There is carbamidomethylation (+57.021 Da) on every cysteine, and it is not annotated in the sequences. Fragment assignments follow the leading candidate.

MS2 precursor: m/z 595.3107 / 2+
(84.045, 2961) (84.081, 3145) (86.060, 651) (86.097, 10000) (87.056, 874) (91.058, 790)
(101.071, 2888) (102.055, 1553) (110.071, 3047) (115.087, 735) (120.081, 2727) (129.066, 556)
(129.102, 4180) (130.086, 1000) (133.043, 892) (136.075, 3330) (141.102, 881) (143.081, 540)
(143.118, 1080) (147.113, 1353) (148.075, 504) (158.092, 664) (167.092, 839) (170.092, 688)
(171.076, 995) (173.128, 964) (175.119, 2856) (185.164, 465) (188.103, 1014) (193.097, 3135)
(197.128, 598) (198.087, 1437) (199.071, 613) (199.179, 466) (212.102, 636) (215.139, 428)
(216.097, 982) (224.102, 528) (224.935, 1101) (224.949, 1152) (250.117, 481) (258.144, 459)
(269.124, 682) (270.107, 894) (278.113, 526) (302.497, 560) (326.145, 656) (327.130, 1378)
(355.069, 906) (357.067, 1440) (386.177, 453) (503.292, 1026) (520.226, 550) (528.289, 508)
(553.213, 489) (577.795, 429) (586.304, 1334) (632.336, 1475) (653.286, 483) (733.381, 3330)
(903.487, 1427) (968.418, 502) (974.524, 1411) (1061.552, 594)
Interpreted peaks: 86.097: immonium L/I; 733.381: y6; 84.045: immonium E-18; 101.071: a1; 175.119: y1; 102.055: immonium E; 632.336: y5; 198.087: b2-18; 903.487: y8; 974.524: y9; 327.130: b4-17; 586.304: precursor-18^2+; 503.292: y4; 188.103: a2; 216.097: b2; 270.107: b3-17; 87.056: immonium N; 269.124: b3-18; 158.092: y1-17; 326.145: b4-18; 199.071: b2-17; 197.128: int(LT-18); 1061.552: y10; 129.066: int(AG); 215.139: int(LT)
Leading candidate: QSAGLTETLNR (99%)
Chemical formula: C48H84N16O19; Monoisotopic mass: 1188.6099 Da; Protein's organism: Homo sapiens; Cleavage: one end was not made by the enzyme; Residues the ladder does not order: G4-L5, T8-N10

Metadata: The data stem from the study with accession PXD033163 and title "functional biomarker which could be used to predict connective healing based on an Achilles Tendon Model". In terms of species, the sample is from Homo sapiens. Conditions of this sample: material: Achilles tendon biopsy; clinical group: acute Achilles tendon rupture; method: C18 nanoLC, Q Exactive HF, data-dependent HCD. Cleaved with trypsin. Dissociation method: HCD.